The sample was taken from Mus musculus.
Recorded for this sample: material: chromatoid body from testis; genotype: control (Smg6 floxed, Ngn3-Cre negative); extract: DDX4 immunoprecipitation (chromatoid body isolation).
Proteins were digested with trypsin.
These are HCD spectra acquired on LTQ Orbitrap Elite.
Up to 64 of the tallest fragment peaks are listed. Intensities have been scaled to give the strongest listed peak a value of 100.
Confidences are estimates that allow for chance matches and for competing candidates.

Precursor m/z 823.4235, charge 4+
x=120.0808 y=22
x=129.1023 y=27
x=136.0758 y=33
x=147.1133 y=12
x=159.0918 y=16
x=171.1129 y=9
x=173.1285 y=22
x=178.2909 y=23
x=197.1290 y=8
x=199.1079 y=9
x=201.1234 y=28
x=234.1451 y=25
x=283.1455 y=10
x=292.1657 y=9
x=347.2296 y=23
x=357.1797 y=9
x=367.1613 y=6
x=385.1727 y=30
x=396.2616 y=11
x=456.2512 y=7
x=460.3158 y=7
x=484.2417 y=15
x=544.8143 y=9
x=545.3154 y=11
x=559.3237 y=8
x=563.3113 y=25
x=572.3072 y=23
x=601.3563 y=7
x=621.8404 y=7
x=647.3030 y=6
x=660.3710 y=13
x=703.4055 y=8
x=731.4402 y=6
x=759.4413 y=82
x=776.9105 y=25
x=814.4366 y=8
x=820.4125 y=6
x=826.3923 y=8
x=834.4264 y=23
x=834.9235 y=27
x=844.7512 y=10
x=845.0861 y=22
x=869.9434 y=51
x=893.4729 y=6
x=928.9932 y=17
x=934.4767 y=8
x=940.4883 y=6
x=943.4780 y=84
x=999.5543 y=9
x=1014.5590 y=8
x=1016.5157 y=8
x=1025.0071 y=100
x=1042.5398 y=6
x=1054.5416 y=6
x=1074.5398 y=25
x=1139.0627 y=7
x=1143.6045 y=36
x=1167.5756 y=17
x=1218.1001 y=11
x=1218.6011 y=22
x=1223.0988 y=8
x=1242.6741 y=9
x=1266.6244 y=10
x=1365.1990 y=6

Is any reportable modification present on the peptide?
The answer is no.

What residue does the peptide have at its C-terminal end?
K (lysine).

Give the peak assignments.
147.1133: y1+ +K, 234.1451: y2+ +S, 347.2296: y3+ +L, 460.3158: y4+ +I, 834.4264: y15++, 943.4780: y17++ +FA, 1025.0071: y18++ +Y, 1074.5398: y19++ +V, 1139.0627: y20++ +E, 1167.5756: y21++ +G, 1218.1001: y22++ +T, 1266.6244: y23++ +P, 844.7512: y23+++, 201.1234: b2+ +VT, 660.3710: b6+, 759.4413: b7+ +V, 1014.5590: b10+ +PTG, 1143.6045: b11+ +E, 572.3072: b11++, 1242.6741: b12+ +V, 621.8404: b12++, 776.9105: b14++ +YF, 869.9434: b16++ +AD, 129.1023: y1-H2O+, 934.4767: y17-H2O++, 173.1285: a2+, 171.1129: internal PT-CO, 197.1290: internal PV, 199.1079: internal PT, 292.1657: internal YK, 385.1727: internal PTGE, 396.2616: internal KAPV, 484.2417: internal PTGEV, 647.3030: internal PTGEVY, 120.0808: immonium F, 136.0758: immonium Y, 159.0918: immonium W, 834.9235: y15++ iso1, 845.0861: y23+++ iso1, 1218.6011: y22++ iso1

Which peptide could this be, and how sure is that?
VTYKAPVPTGEVYFADSFDRGSLSGWILSK
Reliability: near certain, 99%

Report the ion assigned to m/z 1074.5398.
m/z 1074.5398 is y19++: the last 19 residues (VYFADSFDRGSLSGWILSK), charge 2+.

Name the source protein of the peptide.
Calnexin (Canx, P35564), residues 59 to 88.